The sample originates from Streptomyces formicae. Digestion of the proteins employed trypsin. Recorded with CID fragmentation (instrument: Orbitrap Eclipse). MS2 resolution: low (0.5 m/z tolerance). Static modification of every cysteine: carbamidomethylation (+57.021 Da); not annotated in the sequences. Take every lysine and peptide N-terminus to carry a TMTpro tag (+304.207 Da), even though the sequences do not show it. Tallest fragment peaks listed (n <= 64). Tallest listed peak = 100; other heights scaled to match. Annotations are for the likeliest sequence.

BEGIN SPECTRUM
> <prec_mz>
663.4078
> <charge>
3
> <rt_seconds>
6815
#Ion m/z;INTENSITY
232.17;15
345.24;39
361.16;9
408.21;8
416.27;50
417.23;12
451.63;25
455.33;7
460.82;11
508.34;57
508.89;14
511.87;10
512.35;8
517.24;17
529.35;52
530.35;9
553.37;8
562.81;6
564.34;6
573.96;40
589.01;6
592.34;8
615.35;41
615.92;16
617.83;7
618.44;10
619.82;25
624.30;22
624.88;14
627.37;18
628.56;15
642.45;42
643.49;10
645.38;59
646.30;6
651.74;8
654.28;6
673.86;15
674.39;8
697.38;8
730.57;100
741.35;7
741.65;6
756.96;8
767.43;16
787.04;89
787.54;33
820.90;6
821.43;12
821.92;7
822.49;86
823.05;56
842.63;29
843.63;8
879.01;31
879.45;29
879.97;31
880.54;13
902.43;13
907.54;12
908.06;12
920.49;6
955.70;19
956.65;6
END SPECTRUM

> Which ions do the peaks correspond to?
[(232.17, "y2"), (345.24, "y3"), (416.27, "y4"), (529.35, "y5"), (642.45, "y6"), (741.65, "y7"), (842.63, "y8"), (955.70, "y9"), (920.49, "b7"), (517.24, "b8^2"), (573.96, "b9^2"), (624.30, "b10^2"), (673.86, "b11^2"), (730.57, "b12^2"), (787.04, "b13^2"), (822.49, "b14^2"), (879.01, "b15^2"), (907.54, "b16^2"), (512.35, "y5-NH3"), (902.43, "b7-H2O"), (508.34, "b8-H2O^2"), (615.35, "b10-H2O^2"), (417.23, "y4 isotope"), (530.35, "y5 isotope"), (643.49, "y6 isotope"), (843.63, "y8 isotope"), (956.65, "y9 isotope")]

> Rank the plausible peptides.
#1 IEGASASLITVLIALGR (0.99)

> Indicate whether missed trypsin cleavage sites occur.
No site was missed.

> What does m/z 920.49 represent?
The peak at m/z 920.49 belongs to b7, i.e. the first 7 residues (IEGASAS), charge 1+.

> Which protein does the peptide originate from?
ATP/GTP-binding protein (KY5_4625, A0A291QDW4), residues 1011 to 1027.

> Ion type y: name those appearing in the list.
y2, y3, y4, y5, y6, y7, y8 and y9.